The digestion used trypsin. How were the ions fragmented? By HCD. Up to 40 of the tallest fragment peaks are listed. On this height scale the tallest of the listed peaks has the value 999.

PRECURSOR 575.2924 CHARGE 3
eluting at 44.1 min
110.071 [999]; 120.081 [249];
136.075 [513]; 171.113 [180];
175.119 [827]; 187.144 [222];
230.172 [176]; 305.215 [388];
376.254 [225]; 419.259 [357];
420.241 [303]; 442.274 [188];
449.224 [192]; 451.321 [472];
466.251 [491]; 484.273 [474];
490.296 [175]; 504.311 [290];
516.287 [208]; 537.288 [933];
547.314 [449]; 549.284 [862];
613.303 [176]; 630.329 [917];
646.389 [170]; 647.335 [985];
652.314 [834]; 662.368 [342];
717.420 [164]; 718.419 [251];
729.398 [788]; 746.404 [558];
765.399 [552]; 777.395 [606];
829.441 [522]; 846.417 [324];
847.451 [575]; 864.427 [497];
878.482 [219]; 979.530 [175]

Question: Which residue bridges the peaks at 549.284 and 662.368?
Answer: gap=113.084; residue=leucine or isoleucine (L/I); residue mass=113.084

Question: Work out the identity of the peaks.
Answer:
m/z 175.12: y1
m/z 516.29: y4
m/z 630.33: y5
m/z 729.40: y6
m/z 420.24: b1
m/z 549.28: b2
m/z 662.37: b3
m/z 777.40: b4
m/z 864.43: b5
m/z 613.30: y5-17
m/z 846.42: b5-18
m/z 305.22: cleaved tag

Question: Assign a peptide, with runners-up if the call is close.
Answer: [+304.2071]-DELDSMVNNNIR (firm, 99%)

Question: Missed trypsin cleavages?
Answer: No missed sites.

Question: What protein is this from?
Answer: Fanconi anemia group J protein (BRIP1, Q9BX63), residues 420 to 431.

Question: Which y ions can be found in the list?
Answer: y1, y4, y5 and y6.

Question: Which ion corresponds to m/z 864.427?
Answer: The ion b5 gives the peak at m/z 864.427; it corresponds to the first 5 residues (DELDS), charge 1+.